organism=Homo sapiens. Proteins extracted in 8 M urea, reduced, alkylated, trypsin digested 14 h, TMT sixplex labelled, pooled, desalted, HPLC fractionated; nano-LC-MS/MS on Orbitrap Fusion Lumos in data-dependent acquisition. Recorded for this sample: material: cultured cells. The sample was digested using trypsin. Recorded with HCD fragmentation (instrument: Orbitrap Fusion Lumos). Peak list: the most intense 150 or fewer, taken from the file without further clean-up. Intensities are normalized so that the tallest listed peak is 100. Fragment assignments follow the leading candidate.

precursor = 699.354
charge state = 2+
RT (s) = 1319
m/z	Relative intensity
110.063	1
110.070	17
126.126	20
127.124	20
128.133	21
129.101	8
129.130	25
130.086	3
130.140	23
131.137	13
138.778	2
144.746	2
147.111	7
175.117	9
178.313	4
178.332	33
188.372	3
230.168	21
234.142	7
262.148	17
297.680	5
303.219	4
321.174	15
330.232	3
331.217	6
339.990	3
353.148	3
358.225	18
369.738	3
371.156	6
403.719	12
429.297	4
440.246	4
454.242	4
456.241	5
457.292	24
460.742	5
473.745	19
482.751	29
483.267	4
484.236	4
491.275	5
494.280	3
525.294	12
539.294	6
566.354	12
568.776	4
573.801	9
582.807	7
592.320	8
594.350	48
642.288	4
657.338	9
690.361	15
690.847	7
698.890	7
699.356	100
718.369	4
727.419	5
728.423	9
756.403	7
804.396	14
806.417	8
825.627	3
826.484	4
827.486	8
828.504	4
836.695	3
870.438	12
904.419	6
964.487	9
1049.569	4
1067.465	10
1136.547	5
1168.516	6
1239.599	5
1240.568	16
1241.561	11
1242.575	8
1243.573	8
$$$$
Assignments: 110.070 imm. H, 126.126 reporter, 127.124 reporter, 128.133 reporter, 129.130 reporter, 130.140 reporter, 131.137 reporter, 175.117 y1+, 230.168 tag ion, 262.148 y2+, 303.219 a1+, 331.217 b1+, 494.280 b2+, 568.776 b7++, 642.288 y5+, 657.338 b3+, 756.403 b4+, 904.419 y7+, 1136.547 b7+
Assignment: [TMT6plex]-TYYVNHESR (near certain)
Modifications: a TMT 6/10/11-plex tag on the N-terminus
Matched intensity: 27%
Protein match: E3 ubiquitin-protein ligase NEDD4 (NEDD4, P46934)
Protein's organism: Homo sapiens
Residues whose order the peaks leave open: N5-E7